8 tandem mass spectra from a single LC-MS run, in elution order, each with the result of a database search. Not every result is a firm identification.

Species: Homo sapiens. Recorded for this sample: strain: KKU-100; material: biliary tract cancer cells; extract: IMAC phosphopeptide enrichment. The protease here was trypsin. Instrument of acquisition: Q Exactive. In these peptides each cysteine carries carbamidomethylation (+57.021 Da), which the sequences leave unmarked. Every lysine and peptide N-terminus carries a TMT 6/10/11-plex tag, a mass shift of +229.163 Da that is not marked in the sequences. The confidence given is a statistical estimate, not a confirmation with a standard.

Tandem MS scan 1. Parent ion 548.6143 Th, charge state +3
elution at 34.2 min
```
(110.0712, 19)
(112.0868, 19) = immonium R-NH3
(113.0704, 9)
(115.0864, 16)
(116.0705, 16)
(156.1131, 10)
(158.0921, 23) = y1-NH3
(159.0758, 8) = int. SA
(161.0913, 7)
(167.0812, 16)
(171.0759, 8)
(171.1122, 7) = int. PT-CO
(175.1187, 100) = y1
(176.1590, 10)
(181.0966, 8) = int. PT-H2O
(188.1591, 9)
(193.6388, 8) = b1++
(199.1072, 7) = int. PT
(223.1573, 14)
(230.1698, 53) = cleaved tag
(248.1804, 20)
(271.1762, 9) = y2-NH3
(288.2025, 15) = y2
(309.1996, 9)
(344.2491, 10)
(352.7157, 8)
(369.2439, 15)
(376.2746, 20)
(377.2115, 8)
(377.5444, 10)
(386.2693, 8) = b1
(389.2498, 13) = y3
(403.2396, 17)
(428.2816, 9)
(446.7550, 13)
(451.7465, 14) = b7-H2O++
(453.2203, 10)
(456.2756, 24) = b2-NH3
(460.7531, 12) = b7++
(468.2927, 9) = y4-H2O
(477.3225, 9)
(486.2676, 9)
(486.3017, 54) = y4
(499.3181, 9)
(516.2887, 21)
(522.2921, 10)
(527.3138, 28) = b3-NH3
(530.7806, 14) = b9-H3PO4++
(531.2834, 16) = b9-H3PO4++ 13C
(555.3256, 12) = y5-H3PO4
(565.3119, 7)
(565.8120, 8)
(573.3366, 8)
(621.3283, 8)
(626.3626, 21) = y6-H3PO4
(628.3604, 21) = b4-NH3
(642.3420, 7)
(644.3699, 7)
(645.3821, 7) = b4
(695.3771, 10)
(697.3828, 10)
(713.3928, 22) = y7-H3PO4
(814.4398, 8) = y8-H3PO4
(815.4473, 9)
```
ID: RSATSTSAS[+79.9663]PTLR
Chance of being right: 70%
Not ruled out: RSATSTS[+79.9663]ASPTLR (25%)
Localization is not certain.
Precursor neutral mass: 1642.821 Da

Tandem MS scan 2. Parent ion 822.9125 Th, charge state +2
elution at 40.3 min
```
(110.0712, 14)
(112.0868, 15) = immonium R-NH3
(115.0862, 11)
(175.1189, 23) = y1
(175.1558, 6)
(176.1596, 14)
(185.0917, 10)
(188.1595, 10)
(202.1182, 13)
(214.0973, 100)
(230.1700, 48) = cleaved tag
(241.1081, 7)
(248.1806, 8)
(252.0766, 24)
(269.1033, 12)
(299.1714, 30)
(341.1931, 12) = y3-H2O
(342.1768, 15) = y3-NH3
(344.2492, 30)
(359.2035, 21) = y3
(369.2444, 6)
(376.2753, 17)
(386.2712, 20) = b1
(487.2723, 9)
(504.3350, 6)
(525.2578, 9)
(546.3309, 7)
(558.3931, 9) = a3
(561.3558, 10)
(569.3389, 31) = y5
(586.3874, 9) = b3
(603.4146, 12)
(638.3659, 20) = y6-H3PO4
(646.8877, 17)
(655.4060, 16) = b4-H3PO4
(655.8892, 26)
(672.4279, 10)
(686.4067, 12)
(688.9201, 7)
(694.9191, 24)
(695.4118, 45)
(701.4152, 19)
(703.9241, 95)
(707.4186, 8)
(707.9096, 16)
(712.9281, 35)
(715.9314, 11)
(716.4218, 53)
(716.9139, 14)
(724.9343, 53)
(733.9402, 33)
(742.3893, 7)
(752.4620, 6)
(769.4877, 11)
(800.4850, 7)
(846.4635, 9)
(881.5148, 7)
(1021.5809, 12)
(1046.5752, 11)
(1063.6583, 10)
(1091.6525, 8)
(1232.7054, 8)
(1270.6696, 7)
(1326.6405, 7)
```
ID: RSLS[+79.9663]RS[+79.9663]PLPSR
Chance of being right: 80%
Not ruled out: RS[+79.9663]LSRS[+79.9663]PLPSR (5%)
Localization is not certain.
Precursor neutral mass: 1643.810 Da

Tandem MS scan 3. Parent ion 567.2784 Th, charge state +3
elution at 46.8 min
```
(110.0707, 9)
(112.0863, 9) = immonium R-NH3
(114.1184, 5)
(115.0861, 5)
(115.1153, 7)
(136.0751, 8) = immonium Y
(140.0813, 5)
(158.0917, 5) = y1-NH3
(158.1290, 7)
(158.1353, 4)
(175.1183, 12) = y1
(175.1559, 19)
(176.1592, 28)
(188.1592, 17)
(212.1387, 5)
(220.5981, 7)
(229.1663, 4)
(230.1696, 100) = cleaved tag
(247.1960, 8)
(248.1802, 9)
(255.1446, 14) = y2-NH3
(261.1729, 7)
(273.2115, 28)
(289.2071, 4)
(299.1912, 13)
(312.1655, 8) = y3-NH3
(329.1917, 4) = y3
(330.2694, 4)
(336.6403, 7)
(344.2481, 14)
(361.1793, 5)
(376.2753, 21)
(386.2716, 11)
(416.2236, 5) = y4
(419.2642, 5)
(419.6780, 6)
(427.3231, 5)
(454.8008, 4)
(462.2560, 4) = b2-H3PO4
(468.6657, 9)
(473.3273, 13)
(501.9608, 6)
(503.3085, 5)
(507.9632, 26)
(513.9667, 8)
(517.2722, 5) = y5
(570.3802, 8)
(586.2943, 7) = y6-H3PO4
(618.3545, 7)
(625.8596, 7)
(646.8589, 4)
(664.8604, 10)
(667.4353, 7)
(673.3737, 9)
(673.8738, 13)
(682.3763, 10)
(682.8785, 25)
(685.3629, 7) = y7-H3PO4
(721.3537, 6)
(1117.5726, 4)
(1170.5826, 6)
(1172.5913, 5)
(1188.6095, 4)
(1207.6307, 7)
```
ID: S[+79.9663]YKVS[+79.9663]TSGPR
Chance of being right: 75%
Not ruled out: S[+79.9663]YKVST[+79.9663]SGPR (10%); none of these (15%)
Localization is not certain.
Precursor neutral mass: 1698.813 Da

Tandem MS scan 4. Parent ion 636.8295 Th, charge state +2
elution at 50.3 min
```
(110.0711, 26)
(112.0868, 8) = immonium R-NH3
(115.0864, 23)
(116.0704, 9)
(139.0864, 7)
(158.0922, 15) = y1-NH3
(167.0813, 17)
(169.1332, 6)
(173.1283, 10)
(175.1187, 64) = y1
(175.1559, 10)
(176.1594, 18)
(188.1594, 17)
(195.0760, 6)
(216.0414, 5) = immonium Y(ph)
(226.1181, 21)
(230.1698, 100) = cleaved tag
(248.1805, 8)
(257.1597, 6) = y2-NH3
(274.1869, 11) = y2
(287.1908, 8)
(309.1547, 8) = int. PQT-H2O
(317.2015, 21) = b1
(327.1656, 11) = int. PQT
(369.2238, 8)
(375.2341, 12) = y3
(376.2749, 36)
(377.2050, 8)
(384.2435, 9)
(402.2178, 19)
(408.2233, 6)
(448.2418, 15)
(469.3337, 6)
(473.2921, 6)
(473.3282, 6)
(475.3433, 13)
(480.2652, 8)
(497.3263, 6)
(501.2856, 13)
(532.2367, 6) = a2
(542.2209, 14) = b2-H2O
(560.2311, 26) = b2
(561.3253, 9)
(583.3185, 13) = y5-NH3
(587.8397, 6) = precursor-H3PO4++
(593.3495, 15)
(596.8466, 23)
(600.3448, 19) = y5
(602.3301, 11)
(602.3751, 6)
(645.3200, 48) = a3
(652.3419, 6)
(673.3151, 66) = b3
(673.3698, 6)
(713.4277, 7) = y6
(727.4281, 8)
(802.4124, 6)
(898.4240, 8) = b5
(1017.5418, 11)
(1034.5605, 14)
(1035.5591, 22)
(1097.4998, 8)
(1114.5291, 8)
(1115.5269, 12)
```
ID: SY[+79.9663]LPQTVR
Chance of being right: 99%
Not ruled out: none in contention
Modifications: phosphorylation on Y2; Elemental formula: C51[13C]4H91N13[15N]O18P; Share of listed intensity explained: 48%; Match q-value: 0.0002; Precursor neutral mass: 1271.644 Da; Residues whose order the peaks leave open: P4-Q5

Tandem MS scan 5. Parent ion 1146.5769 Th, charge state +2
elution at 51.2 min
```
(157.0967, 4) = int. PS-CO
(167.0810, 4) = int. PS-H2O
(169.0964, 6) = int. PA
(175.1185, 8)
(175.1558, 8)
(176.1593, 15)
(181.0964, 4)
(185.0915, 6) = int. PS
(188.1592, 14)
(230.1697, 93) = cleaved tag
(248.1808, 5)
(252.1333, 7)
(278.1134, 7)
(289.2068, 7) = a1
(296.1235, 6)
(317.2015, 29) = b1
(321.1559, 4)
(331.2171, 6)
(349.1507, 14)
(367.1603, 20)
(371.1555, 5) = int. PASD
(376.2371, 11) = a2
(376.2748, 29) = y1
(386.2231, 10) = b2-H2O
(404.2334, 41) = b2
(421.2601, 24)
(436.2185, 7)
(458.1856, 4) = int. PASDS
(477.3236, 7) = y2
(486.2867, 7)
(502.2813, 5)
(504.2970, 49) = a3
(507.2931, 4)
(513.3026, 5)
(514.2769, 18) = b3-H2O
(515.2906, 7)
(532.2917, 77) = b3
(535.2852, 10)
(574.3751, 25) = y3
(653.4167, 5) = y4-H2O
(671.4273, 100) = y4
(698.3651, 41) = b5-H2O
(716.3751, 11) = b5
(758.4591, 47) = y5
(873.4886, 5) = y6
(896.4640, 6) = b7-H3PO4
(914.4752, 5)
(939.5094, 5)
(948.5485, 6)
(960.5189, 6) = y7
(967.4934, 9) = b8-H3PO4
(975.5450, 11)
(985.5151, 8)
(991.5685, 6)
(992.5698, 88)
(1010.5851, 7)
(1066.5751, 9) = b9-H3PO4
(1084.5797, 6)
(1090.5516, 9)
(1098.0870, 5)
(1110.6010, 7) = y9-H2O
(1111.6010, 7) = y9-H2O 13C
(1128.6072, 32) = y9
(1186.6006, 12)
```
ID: SSQPSPT[+79.9663]AVPASDSPPTK
Chance of being right: 45%
Not ruled out: SSQPSPTAVPAS[+79.9663]DSPPTK (25%); SSQPS[+79.9663]PTAVPASDSPPTK (25%)
Localization is not certain.
Precursor neutral mass: 2291.139 Da

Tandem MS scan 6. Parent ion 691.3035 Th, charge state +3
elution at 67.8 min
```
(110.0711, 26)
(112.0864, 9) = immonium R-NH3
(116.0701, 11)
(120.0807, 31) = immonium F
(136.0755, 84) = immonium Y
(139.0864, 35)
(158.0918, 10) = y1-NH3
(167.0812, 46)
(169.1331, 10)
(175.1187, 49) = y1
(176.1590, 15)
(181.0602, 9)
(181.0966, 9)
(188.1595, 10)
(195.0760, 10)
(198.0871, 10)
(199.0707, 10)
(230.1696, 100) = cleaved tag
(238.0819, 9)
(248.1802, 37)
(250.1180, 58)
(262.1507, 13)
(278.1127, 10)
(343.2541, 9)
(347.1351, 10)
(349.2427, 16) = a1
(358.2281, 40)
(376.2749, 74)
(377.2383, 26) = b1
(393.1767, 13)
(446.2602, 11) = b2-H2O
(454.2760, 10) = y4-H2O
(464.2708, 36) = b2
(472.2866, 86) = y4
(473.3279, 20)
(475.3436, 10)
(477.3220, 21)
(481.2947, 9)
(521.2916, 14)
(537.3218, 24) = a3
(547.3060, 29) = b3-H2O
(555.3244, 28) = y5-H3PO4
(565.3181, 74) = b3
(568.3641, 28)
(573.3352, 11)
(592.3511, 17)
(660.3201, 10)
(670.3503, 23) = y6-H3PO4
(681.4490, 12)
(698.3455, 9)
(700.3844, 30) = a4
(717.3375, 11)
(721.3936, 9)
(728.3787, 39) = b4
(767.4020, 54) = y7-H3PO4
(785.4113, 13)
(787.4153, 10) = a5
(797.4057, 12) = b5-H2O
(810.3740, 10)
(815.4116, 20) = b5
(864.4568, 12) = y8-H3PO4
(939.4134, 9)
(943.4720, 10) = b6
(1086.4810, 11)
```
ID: FSTYSQS[+79.9663]PPDT[+79.9663]PSLR
Chance of being right: 98%
Not ruled out: none in contention
Modifications: phosphorylation on S7 and phosphorylation on T11; Elemental formula: C82[13C]4H133N20[15N]O34P2; Share of listed intensity explained: 55%; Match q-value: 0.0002; Precursor neutral mass: 2070.889 Da; Residues whose order the peaks leave open: S7-T11, P12-L14

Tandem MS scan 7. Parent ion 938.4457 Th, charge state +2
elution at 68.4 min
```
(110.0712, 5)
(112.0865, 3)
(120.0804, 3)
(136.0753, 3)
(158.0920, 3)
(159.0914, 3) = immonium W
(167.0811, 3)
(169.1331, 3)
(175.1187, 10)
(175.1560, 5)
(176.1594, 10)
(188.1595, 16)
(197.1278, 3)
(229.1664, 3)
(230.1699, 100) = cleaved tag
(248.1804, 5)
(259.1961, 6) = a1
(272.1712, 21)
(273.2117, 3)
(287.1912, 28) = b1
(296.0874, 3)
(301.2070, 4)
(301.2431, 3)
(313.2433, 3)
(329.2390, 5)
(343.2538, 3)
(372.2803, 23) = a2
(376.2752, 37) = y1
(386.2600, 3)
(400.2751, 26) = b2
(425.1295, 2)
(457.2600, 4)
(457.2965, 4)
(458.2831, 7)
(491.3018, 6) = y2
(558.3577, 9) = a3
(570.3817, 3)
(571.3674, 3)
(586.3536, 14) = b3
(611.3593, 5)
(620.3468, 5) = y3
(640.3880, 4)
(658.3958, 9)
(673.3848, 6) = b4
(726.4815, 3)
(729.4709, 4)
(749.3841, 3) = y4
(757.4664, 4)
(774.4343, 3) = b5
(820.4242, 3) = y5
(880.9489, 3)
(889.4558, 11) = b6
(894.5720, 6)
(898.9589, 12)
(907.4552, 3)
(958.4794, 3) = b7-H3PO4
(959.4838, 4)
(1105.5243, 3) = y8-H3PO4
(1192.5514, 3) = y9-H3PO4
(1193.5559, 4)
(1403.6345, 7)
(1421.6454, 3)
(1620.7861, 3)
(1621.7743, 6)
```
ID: GLWSTDS[+79.9663]AEEDK
Chance of being right: 90%
Not ruled out: GLWST[+79.9663]DSAEEDK (10%)
Localization is not certain.
Modifications: phosphorylation on S7; Elemental formula: C72[13C]8H125N16[15N]2O31P; Share of listed intensity explained: 56%; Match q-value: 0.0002; Precursor neutral mass: 1874.877 Da; Residues whose order the peaks leave open: none

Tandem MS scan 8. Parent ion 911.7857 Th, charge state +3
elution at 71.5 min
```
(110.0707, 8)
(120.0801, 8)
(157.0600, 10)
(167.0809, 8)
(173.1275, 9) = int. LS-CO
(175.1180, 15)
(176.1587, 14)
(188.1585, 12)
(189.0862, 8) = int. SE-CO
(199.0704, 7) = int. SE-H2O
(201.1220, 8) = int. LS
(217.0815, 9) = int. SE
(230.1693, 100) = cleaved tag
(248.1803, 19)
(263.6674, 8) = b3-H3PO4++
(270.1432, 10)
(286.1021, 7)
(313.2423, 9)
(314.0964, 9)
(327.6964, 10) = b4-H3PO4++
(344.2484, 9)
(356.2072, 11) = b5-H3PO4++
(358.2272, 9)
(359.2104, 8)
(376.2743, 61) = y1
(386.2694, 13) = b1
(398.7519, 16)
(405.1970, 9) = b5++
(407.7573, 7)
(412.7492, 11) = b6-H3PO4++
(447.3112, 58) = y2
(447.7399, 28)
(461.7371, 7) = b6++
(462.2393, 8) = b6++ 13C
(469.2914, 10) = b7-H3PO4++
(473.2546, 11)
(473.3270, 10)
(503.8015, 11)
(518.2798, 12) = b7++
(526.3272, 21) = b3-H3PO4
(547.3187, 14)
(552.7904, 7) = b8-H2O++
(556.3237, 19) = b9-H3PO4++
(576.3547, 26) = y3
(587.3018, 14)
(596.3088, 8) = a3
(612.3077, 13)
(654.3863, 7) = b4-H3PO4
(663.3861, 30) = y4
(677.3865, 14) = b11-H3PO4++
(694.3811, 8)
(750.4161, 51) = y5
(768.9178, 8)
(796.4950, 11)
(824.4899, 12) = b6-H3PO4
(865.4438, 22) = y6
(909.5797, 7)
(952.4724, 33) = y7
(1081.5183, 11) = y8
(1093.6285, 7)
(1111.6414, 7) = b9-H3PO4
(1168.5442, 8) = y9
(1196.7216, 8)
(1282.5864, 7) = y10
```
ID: RAS[+79.9663]QGLLSSIENSESDSSEAK
Chance of being right: 99%
Not ruled out: none in contention
Modifications: phosphorylation on S3; Elemental formula: C103[13C]8H188N29[15N]2O46P; Share of listed intensity explained: 66%; Precursor neutral mass: 2732.335 Da; Residues whose order the peaks leave open: A2-G5, S8-E11